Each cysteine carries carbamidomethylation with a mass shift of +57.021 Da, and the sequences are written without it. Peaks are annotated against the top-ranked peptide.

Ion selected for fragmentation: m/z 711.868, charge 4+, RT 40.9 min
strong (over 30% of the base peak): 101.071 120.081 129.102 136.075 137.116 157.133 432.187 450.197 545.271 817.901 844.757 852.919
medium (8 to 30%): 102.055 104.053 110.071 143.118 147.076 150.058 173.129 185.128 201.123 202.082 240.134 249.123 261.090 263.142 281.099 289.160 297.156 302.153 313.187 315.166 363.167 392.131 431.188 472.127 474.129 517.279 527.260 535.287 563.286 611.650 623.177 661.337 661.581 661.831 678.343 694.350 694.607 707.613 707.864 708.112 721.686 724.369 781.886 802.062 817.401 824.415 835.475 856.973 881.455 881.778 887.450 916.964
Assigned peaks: y2 = 289.16, y12++ = 724.37, y13++ = 781.89, y14++ = 817.40, y14+++ = 545.27, y15++ = 852.92, y16++ = 916.96, y16+++ = 611.65, y18+++ = 678.34, y21+++ = 802.06, y22+++ = 844.76, y23+++ = 887.45, b2 = 185.13, b3 = 313.19, a2 = 157.13, p-NH3++++ = 707.61, Q immonium = 101.07, E immonium = 102.06, M immonium = 104.05, p-NH3++++ isotope = 707.86, p-NH3++++ 2nd isotope = 708.11, y14++ isotope = 817.90
Best candidate: ALQKLEEAEKAADESERGMKVIENR - 90%
PTMs: none
Molecular formula: C118H202N36O43S
Bond coverage: 10 of 24
Measured neutral mass: 2843.443 Da
Residues the ladder does not order: A1-L2, L5-E7, A8-E9, E14-E23, N24-R25

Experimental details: The specimen is from Homo sapiens. Recorded for this sample: material: cell lysate; method: SILAC, Q Exactive; silac pair: MCF-10A vs MCF-7. Precursor fragmentation: HCD.